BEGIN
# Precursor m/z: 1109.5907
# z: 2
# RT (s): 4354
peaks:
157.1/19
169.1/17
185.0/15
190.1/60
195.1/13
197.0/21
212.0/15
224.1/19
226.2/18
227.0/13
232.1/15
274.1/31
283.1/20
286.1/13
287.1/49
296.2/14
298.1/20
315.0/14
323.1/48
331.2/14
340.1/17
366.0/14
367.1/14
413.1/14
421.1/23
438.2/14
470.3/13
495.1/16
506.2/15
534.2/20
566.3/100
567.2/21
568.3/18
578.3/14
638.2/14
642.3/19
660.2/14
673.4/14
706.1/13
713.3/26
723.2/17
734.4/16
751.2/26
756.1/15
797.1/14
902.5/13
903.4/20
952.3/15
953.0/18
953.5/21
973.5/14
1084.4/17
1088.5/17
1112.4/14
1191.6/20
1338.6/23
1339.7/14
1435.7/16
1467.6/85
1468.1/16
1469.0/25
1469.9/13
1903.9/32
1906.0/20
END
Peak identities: 190.1 -> a(1); 226.2 -> y(2)-H2O; 287.1 -> a(2); 298.1 -> b(2)-NH3; 315.0 -> b(2); 566.3 -> y(5); 567.2 -> y(5) isotope; 638.2 -> b(5); 713.3 -> y(6); 723.2 -> a(6); 734.4 -> y(14)++; 751.2 -> b(6); 953.0 -> y(18)++; 973.5 -> y(8); 1467.6 -> y(14); 1903.9 -> y(18)
ID: (+57.02)-C(+57.02)PPPELPGGPSVFIFPPKPK
Match confidence: 0.35

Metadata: Enzyme used for proteolysis: trypsin. Fragmentation was done with HCD. MS2 resolution: low (0.5 m/z tolerance).